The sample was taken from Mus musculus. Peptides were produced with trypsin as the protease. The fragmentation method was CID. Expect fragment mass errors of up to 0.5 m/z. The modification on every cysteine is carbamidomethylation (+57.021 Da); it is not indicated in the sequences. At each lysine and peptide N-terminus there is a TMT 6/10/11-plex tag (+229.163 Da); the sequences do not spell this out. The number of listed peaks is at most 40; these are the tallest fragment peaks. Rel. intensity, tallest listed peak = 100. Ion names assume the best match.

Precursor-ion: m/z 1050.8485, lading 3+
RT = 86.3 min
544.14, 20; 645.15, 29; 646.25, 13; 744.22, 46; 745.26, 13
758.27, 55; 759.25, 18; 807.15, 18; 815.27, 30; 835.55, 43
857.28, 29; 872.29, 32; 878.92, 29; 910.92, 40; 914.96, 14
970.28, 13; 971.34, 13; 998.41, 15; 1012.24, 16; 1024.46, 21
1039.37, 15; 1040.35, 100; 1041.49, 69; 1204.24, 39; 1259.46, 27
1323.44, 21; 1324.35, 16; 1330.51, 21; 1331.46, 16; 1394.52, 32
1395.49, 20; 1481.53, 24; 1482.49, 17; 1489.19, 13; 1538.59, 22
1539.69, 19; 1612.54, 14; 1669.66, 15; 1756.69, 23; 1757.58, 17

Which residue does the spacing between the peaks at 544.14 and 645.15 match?
The observed gap, 101.01, agrees with the residue mass of threonine (T), 101.05.

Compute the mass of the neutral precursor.
It comes to 3149.524 Da, via (m/z − 1.00728) × 3.

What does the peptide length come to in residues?
Its length is 28 residues.

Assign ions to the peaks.
y4+ = 544.14; y5+ = 645.15; y6+ = 758.27; y7+ = 857.28; y8+ = 970.28; y10+ = 1259.46; y11+ = 1330.51; y14+ = 1612.54; y14++ = 807.15; y15+ = 1669.66; y15++ = 835.55; y16+ = 1756.69; y16++ = 878.92; y23++ = 1204.24; b5+ = 744.22; b6+ = 815.27; b7+ = 872.29; b9+ = 1040.35; b11+ = 1323.44; b12+ = 1394.52; b13+ = 1481.53; b14+ = 1538.59; b17++ = 910.92; b27++ = 1489.19; y18-H2O++ = 998.41; y5+ iso1 = 646.25; b5+ iso1 = 745.26; y6+ iso1 = 759.25; b9+ iso1 = 1041.49; b11+ iso1 = 1324.35; y11+ iso1 = 1331.46; b12+ iso1 = 1395.49; b13+ iso1 = 1482.49; b14+ iso1 = 1539.69; y16+ iso1 = 1757.58

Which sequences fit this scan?
- AQEADAGPAPWASGPNAACELVLTTMHR: confident, 99%

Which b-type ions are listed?
b5, b6, b7, b9, b11, b12, b13, b14, b17 and b27.